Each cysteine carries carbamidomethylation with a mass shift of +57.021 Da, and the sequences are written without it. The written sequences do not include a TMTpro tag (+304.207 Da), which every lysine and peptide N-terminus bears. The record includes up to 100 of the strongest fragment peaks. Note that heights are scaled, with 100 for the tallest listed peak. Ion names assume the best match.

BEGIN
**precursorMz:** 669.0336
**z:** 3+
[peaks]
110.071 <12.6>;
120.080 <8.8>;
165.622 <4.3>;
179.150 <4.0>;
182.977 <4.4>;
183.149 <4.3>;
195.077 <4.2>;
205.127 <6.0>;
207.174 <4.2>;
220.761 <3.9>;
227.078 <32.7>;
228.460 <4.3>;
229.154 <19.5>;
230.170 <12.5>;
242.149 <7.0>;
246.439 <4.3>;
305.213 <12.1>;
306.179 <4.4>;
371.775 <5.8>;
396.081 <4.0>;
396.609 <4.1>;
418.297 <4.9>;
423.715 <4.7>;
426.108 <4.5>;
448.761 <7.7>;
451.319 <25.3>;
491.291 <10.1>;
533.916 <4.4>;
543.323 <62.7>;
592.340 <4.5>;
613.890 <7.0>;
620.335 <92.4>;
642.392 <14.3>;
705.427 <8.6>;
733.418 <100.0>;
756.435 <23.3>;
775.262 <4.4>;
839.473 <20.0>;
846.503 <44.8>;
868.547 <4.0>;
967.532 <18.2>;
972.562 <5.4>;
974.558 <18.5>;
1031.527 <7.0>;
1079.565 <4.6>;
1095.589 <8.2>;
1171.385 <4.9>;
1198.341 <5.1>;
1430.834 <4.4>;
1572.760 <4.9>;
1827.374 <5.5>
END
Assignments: b3 (733.42), b2 (620.34), y5 (543.32), b4 (846.50), y7 (756.44), y8-CH4SO (839.47), y2 (229.15), b5 (974.56), y9-CH4SO (967.53), y6 (642.39), tag ion (305.21), b1 (491.29), a3 (705.43), y10-CH4SO (1095.59), y9 (1031.53), int LQ (242.15), a2 (592.34)
Rank 1: WELLQQM[Oxidation]NVGTRPI
Estimated probability: 99%
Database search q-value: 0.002
From protein: Keratin, type II cytoskeletal 2 epidermal (KRT2, P35908)
Residues: 210-223
Protein's organism: Homo sapiens
Precursor neutral mass: 2004.079 Da
Peptide ends: one end was not made by the enzyme
Order taken from the database: Q6-M7, G10-R12, P13-I14

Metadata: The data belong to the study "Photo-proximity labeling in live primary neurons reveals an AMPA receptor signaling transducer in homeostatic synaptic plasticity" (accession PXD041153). This sample is of Rattus norvegicus origin. Recorded for this sample: material: primary neurons. The protein sample was treated with trypsin for digestion. Instrument | Orbitrap Exploris 480. The software merged each recognised isotope cluster into one peak at charge 1.